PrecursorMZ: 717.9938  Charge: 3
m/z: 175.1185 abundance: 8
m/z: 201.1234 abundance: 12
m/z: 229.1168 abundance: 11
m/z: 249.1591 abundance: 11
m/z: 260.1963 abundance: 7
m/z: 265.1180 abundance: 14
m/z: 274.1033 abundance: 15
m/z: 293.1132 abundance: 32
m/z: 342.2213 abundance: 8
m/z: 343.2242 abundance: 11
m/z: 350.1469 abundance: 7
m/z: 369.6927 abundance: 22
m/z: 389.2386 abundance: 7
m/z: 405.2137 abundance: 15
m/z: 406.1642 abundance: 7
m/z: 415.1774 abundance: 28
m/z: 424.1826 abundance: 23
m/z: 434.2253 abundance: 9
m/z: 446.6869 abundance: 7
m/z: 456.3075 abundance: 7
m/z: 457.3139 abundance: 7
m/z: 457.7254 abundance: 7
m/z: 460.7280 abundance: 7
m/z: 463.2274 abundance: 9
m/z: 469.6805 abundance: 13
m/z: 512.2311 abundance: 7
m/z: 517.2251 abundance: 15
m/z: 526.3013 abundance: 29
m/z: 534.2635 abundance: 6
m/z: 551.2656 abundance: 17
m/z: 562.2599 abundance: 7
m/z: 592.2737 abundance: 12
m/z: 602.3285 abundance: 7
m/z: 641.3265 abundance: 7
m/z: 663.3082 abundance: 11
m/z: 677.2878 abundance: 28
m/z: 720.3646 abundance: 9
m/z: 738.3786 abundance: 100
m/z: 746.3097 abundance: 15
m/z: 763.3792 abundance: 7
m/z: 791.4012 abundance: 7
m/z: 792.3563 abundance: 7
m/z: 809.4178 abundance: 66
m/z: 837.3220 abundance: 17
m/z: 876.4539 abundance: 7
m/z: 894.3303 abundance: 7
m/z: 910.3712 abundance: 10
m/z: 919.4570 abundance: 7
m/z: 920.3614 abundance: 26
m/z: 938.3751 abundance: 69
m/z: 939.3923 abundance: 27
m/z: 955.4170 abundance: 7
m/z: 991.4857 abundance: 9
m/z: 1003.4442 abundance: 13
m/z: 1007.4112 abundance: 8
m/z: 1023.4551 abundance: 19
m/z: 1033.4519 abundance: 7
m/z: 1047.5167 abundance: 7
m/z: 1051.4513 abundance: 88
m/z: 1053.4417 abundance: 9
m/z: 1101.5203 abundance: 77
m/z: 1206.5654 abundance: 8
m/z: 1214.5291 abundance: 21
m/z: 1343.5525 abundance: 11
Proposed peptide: ERFEDC[Carbamidomethyl]TLYEAPDHLEK
ID confidence: very strong
Next best: none
Formula: C93H138N24O33S | Error: +0.8 ppm | Share of listed intensity explained: 70% | Cleavages seen: 12 of 16 | Source protein: NADH dehydrogenase [ubiquinone] 1 beta subcomplex subunit 10 (PSYICH_LOCUS9742, A0A9P0D1Q4) | Protein positions: 88-104 | Taxon: Psylliodes chrysocephalus | Measured neutral mass: 2150.960 Da | Residues whose order the peaks leave open: E1-E4, L15-E16
Matched peaks:
m/z: 175.1185 abundance: 8 assignment: unknown
m/z: 201.1234 abundance: 12 assignment: unknown
m/z: 229.1168 abundance: 11 assignment: unknown
m/z: 249.1591 abundance: 11 assignment: unknown
m/z: 260.1963 abundance: 7 assignment: unknown
m/z: 265.1180 abundance: 14 assignment: int(YE-28)
m/z: 274.1033 abundance: 15 assignment: unknown
m/z: 293.1132 abundance: 32 assignment: int(YE)
m/z: 342.2213 abundance: 8 assignment: unknown
m/z: 343.2242 abundance: 11 assignment: unknown
m/z: 350.1469 abundance: 7 assignment: int(PDH)
m/z: 369.6927 abundance: 22 assignment: y6^2
m/z: 389.2386 abundance: 7 assignment: y3
m/z: 405.2137 abundance: 15 assignment: y7^2
m/z: 406.1642 abundance: 7 assignment: unknown
m/z: 415.1774 abundance: 28 assignment: unknown
m/z: 424.1826 abundance: 23 assignment: unknown
m/z: 434.2253 abundance: 9 assignment: unknown
m/z: 446.6869 abundance: 7 assignment: unknown
m/z: 456.3075 abundance: 7 assignment: unknown
m/z: 457.3139 abundance: 7 assignment: unknown
m/z: 457.7254 abundance: 7 assignment: unknown
m/z: 460.7280 abundance: 7 assignment: y8-18^2
m/z: 463.2274 abundance: 9 assignment: int(PDHL)
m/z: 469.6805 abundance: 13 assignment: b7^2
m/z: 512.2311 abundance: 7 assignment: unknown
m/z: 517.2251 abundance: 15 assignment: b8-18^2
m/z: 526.3013 abundance: 29 assignment: y4
m/z: 534.2635 abundance: 6 assignment: unknown
m/z: 551.2656 abundance: 17 assignment: y9^2
m/z: 562.2599 abundance: 7 assignment: b4
m/z: 592.2737 abundance: 12 assignment: int(PDHLE)
m/z: 602.3285 abundance: 7 assignment: unknown
m/z: 641.3265 abundance: 7 assignment: y5
m/z: 663.3082 abundance: 11 assignment: unknown
m/z: 677.2878 abundance: 28 assignment: b5
m/z: 720.3646 abundance: 9 assignment: y6-18
m/z: 738.3786 abundance: 100 assignment: y6
m/z: 746.3097 abundance: 15 assignment: unknown
m/z: 763.3792 abundance: 7 assignment: unknown
m/z: 791.4012 abundance: 7 assignment: y7-18
m/z: 792.3563 abundance: 7 assignment: unknown
m/z: 809.4178 abundance: 66 assignment: y7
m/z: 837.3220 abundance: 17 assignment: b6
m/z: 876.4539 abundance: 7 assignment: unknown
m/z: 894.3303 abundance: 7 assignment: unknown
m/z: 910.3712 abundance: 10 assignment: a7
m/z: 919.4570 abundance: 7 assignment: unknown
m/z: 920.3614 abundance: 26 assignment: b7-18
m/z: 938.3751 abundance: 69 assignment: b7
m/z: 939.3923 abundance: 27 assignment: unknown
m/z: 955.4170 abundance: 7 assignment: unknown
m/z: 991.4857 abundance: 9 assignment: unknown
m/z: 1003.4442 abundance: 13 assignment: b16^2
m/z: 1007.4112 abundance: 8 assignment: unknown
m/z: 1023.4551 abundance: 19 assignment: a8
m/z: 1033.4519 abundance: 7 assignment: b8-18
m/z: 1047.5167 abundance: 7 assignment: unknown
m/z: 1051.4513 abundance: 88 assignment: b8
m/z: 1053.4417 abundance: 9 assignment: unknown
m/z: 1101.5203 abundance: 77 assignment: y9
m/z: 1206.5654 abundance: 8 assignment: unknown
m/z: 1214.5291 abundance: 21 assignment: b9
m/z: 1343.5525 abundance: 11 assignment: b10

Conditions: Organism: Psylliodes chrysocephalus. The peptides result from digestion with trypsin. Spectra were recorded on Q Exactive using HCD fragmentation.